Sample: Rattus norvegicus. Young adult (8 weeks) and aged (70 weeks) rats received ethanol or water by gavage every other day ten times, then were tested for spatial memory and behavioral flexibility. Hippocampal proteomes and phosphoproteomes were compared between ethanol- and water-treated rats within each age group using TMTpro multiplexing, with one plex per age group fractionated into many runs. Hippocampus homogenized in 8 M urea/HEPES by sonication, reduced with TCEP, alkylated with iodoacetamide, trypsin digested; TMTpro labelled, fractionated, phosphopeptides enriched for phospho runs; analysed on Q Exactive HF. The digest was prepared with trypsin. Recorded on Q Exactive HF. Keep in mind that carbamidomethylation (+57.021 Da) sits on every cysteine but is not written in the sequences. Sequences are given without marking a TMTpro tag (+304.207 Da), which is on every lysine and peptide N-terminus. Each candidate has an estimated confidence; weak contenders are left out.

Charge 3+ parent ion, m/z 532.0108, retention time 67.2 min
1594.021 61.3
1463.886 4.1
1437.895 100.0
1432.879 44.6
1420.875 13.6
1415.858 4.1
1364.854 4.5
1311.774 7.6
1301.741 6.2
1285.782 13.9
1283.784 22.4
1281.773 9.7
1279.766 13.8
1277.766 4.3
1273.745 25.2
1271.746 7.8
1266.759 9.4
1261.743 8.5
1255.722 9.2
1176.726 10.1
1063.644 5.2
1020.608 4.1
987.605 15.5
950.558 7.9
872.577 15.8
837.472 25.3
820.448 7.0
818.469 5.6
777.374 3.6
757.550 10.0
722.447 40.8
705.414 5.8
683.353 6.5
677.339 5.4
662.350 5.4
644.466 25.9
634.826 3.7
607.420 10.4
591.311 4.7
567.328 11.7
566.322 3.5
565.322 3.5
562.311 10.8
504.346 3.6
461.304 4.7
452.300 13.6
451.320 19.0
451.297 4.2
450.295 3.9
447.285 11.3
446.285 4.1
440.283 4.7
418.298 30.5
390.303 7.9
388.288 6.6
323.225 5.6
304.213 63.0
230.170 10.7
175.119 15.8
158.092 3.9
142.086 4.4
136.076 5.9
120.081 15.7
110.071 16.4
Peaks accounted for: 304.213 y(2)^2; 1594.021 precursor; 722.447 y(3); 418.298 b(1); 644.466 b(3); 837.472 y(4); 175.119 y(1); 872.577 b(5); 987.605 b(6); 607.420 y(2); 1176.726 y(7); 757.550 b(4); 390.303 a(1); 950.558 y(5); 820.448 y(4)-NH3; 705.414 y(3)-NH3; 1063.644 y(6); 158.092 y(1)-NH3
Proposed sequence: LLLLN[+0.9840]DKR
Assignment confidence: 99%
Other contenders: nothing close
Mods: deamidation on N5; Elemental formula: C60[13C]14H130N14[15N]4O19; Calculated monoisotopic mass: 1593.0111 Da; Precursor mass error: -0.3 ppm; Explained intensity: 41%; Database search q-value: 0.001; From protein: Kinesin heavy chain isoform 5C (Kif5c, P56536); Residues: 769-776; Neutral mass: 1593.011 Da